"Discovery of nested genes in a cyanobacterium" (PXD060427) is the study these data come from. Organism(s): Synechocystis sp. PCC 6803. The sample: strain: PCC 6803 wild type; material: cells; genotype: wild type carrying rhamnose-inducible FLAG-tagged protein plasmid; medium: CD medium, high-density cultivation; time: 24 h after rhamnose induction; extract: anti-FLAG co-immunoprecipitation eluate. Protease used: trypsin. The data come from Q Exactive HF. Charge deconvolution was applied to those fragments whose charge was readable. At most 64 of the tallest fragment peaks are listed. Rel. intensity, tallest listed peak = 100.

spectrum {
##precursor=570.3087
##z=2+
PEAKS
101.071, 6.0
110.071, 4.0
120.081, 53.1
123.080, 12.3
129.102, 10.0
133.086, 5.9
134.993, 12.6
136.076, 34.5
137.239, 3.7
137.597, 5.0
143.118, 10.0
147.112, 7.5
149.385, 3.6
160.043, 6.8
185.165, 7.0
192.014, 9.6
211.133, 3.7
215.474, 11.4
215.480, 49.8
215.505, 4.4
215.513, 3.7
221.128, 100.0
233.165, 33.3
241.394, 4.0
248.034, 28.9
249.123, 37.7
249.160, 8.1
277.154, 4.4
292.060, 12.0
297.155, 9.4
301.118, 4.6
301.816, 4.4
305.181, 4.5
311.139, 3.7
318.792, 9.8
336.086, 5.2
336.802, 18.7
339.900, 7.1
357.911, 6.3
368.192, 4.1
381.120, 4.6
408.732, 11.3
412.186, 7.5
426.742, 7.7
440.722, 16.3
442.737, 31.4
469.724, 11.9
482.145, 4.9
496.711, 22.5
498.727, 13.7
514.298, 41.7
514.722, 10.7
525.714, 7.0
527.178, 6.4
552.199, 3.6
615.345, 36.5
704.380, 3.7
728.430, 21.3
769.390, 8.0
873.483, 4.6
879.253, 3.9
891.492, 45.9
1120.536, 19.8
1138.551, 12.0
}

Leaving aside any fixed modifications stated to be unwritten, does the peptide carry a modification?
Modifications to report: none.

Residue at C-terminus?
Lysine [K].

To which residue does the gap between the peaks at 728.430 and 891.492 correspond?
A gap of 163.062 fits tyrosine (Y), residue mass 163.063.

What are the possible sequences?
#1 TFYLTPAQAK [near certain, 99%]

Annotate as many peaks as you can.
101.071 is imm(Q), 120.081 is imm(F), 129.102 is y1-H2O, 136.076 is imm(Y), 147.112 is y1, 221.128 is a2, 249.123 is b2, 249.160 is int(YL-CO), 277.154 is int(YL), 297.155 is int(PAQ), 311.139 is int(FY), 368.192 is int(PAQA), 412.186 is b3, 514.298 is y5, 615.345 is y6, 728.430 is y7, 873.483 is y8-H2O, 891.492 is y8

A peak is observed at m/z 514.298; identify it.
That's y5 at m/z 514.298, in other words the last 5 residues (PAQAK), charge 1+.

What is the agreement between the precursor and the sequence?
From the calculated m/z, 570.3084, an error of +0.5 ppm follows.